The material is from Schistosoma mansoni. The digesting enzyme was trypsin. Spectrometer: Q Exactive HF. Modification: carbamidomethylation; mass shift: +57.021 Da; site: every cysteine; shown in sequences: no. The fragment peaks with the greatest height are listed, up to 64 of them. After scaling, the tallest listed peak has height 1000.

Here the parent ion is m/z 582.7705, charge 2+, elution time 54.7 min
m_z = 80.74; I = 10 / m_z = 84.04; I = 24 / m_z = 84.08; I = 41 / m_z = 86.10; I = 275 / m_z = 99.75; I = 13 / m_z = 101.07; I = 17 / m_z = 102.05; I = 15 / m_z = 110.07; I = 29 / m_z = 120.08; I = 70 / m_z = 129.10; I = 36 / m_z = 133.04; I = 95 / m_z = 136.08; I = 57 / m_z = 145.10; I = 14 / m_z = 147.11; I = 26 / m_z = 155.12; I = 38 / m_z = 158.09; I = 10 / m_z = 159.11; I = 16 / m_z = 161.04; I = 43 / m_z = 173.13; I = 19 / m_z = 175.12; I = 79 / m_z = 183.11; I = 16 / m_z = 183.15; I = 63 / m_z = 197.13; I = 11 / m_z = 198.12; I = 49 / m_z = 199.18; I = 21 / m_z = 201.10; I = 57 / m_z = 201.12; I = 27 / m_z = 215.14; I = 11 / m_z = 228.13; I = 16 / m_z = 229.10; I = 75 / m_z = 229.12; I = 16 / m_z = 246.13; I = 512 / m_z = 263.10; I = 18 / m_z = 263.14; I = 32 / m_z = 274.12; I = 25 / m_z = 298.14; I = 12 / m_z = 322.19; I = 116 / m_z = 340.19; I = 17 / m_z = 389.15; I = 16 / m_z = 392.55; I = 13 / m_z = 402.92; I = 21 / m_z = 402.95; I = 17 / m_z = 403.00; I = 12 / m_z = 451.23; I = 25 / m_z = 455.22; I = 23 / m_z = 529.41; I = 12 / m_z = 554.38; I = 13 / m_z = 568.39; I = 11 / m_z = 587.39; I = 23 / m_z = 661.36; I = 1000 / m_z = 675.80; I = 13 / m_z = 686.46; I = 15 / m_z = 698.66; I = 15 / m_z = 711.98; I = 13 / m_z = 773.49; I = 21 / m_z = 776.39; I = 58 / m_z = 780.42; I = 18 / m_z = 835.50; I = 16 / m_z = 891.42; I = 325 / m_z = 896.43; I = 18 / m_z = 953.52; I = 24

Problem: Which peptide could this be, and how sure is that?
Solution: CIDDPLEFR
Match probability: 0.99

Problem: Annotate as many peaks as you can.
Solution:
- 175.12: y1
- 322.19: y2
- 451.23: y3
- 661.36: y5
- 776.39: y6
- 891.42: y7
- 274.12: b2
- 389.15: b3
- 158.09: y1-NH3
- 133.04: a1
- 246.13: a2
- 201.12: int ID-CO
- 229.12: int ID
- 340.19: int PLE
- 84.04: immonium E-H2O
- 86.10: immonium L/I
- 102.05: immonium E
- 120.08: immonium F

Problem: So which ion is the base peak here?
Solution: m/z 661.36 = y5; the last 5 residues (PLEFR), charge 1+.

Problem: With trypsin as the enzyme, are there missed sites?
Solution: There are none.

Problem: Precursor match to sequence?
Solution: Theoretical m/z = 582.7713, thus error = -1.4 ppm.

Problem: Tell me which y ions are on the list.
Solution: y1, y2, y3, y5, y6 and y7.